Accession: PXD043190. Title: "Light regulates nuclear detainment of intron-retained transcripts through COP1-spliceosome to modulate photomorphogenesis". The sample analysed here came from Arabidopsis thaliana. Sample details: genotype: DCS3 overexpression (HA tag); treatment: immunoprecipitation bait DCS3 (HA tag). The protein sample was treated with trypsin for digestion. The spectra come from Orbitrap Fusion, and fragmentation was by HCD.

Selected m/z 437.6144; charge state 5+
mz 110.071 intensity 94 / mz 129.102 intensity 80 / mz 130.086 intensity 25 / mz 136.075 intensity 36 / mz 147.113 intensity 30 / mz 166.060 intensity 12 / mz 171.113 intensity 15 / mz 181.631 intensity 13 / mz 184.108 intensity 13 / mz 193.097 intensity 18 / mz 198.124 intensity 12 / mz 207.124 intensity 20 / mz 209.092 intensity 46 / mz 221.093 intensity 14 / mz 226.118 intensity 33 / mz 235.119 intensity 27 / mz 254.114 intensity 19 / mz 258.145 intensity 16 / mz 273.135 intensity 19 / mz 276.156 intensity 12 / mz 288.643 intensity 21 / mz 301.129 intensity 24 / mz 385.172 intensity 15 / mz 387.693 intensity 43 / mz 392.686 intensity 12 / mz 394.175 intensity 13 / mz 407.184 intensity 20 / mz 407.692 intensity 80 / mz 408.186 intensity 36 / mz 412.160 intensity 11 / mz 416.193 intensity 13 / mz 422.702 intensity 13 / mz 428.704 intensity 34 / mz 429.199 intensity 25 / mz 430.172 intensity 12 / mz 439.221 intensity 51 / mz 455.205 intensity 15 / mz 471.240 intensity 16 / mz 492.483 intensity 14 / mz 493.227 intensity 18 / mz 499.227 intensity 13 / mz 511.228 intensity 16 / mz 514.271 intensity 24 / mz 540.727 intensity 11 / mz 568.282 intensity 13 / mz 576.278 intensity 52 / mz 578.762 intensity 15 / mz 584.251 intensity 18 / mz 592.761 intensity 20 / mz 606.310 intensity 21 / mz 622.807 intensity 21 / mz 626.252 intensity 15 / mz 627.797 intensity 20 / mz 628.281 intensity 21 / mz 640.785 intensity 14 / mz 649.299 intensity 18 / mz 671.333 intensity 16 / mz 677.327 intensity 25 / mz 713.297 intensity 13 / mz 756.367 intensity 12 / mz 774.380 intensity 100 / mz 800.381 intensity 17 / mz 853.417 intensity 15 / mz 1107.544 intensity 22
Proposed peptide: LNKDNGSNPHGYLPTHYEK (0.99)
Modifications: none
Theoretical neutral mass: 2183.0396 Da
Mass error: -1.8 ppm
Share of listed intensity explained: 56%
Order taken from the database: L1-N5, G6-N8, G11-Y12
Peak annotations: 110.07: H immonium, 129.10: y1-H2O, 130.09: y1-NH3, 136.08: Y immonium, 147.11: y1, 193.10: int. GY-CO, 207.12: int. PH-CO, 221.09: int. GY, 235.12: int. PH, 258.15: y2-H2O, 273.14: int. HY-CO, 276.16: y2, 288.64: y4++, 301.13: int. HY, 387.69: y6++, 412.16: int. HYE-H2O, 430.17: int. HYE, 439.22: y3, 455.21: int. PHGY, 499.23: int. PTHY, 576.28: y4, 622.81: y10++, 640.79: b12-NH3++, 649.30: b12++, 671.33: y11++, 677.33: y5, 756.37: y6-H2O, 774.38: y6, 800.38: y14++, 1107.54: y9